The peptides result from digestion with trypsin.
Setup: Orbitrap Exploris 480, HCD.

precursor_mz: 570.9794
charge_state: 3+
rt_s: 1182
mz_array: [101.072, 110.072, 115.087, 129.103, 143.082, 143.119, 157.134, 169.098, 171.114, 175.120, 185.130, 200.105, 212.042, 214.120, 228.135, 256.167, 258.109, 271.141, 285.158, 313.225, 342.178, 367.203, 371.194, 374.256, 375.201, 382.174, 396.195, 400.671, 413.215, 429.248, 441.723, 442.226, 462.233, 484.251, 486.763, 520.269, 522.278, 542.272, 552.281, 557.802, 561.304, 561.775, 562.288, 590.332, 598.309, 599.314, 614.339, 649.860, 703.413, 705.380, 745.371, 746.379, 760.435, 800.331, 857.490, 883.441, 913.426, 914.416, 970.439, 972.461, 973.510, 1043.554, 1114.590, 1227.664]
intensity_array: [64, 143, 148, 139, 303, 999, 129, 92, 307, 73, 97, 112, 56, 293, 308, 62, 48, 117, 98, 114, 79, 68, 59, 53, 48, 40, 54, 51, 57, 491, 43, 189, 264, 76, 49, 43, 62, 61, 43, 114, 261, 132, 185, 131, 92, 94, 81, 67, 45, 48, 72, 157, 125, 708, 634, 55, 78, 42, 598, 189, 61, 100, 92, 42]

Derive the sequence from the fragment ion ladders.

Converting the precursor at m/z 570.9794 (3+) to neutral mass gives 1709.916 Da.

y ladder from the C-terminus, baseline water + proton = 19.018:
y1 175.120: +156.102 = R
y3 374.256: +199.136 = tentatively A + K, order unknown
y5 590.332: +216.076 = tentatively C + L/I, or D + T, or E + S, order unknown
y6 703.413: +113.081 = L/I
y7 760.435: +57.022 = G
y8 857.490: +97.055 = P
y? 1043.554: +186.064 = tentatively W, or A + D, or E + G, order unknown
y? 1114.590: +71.036 = A
y? 1227.664: +113.074 = L/I
Last y ion to MH+: 483.26 = a gap of unknown composition

b series, read from the N-terminus, starting from a proton (1.007):
b2 143.082: +142.075 = a gap consistent with A + A
b3 214.120: +71.038 = A
b4 285.158: +71.038 = A
b5 413.215: +128.057 = Q
b6 484.251: +71.036 = A

These steps get as far as (142.075 Da)AAQALA(186.064 Da)PGL(216.076 Da)(199.136 Da)R, leaving the gaps open. L is written for L/I.

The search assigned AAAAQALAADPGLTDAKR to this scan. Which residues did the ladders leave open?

The gap of 142.075 is AA, calculated 142.074.
The gap of 186.064 is AD, calculated 186.064.
The gap of 216.076 is TD, calculated 216.075.
The gap of 199.136 is AK, calculated 199.132.
Calculated mass 1709.906 Da; observed 1709.916 Da.

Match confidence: 99%
Assignments:
ion	m/z
Q immonium	101.072
a2	115.087
b2	143.082
y1	175.120
b3	214.120
internal-ALA	256.167
internal-AAD	258.109
internal-AAQ	271.141
b4	285.158
internal-AAAQ	342.178
internal-LAAD	371.194
y3	374.256
b5-NH3	396.195
b5	413.215
y8^2+	429.248
b6	484.251
y9^2+	486.763
y10^2+	522.278
y11^2+	557.802
y5	590.332
y12^2+	614.339
y13^2+	649.860
y6	703.413
y14-NH3^2+	705.380
y7	760.435
y8	857.490
y10	1043.554
y11	1114.590
y12	1227.664